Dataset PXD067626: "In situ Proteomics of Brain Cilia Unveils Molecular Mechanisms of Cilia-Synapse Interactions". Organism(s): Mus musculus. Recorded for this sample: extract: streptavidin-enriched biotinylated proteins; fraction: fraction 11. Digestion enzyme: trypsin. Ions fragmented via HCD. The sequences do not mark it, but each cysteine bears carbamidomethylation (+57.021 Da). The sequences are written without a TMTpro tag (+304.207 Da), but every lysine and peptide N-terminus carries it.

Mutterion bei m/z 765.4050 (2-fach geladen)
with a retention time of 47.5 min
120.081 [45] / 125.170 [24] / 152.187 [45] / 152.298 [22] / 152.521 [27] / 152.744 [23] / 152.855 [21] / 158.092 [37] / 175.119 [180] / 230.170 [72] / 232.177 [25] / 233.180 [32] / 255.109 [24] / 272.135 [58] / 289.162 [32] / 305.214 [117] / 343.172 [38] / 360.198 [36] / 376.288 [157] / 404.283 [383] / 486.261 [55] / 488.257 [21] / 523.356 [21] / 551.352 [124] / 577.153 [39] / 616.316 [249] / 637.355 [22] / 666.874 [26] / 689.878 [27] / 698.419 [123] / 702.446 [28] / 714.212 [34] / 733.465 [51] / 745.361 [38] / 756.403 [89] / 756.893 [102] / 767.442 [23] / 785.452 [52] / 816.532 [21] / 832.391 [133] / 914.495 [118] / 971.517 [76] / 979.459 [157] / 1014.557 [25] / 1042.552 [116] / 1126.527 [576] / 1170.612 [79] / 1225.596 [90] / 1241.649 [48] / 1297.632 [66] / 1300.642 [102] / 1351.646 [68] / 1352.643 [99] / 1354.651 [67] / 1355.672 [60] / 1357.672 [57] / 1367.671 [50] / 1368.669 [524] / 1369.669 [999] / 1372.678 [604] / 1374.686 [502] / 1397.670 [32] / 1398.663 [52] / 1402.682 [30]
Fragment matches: {"y1": 175.119, "y2": 289.162, "y3": 360.198, "y4": 488.257, "y6": 616.316, "y7": 745.361, "y8": 832.391, "y9": 979.459, "y10": 1126.527, "b1": 404.283, "b2": 551.352, "b3": 698.419, "b4": 785.452, "b5": 914.495, "b6": 971.517, "b7": 1042.552, "b8": 1170.612, "b9": 1241.649, "y1-NH3": 158.092, "y2-NH3": 272.135, "y3-NH3": 343.172, "b4-H2O": 767.442, "a1": 376.288, "a2": 523.356, "a7": 1014.557, "precursor-H2O(2+)": 756.403, "precursor-NH3(2+)": 756.893, "imm. F": 120.081, "whole tag": 305.214}
Best match: VFFSEGAQANR (firm)
Matched intensity: 45% | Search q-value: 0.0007 | Measured neutral mass: 1528.795 Da | Order not fixed by the main ion series: none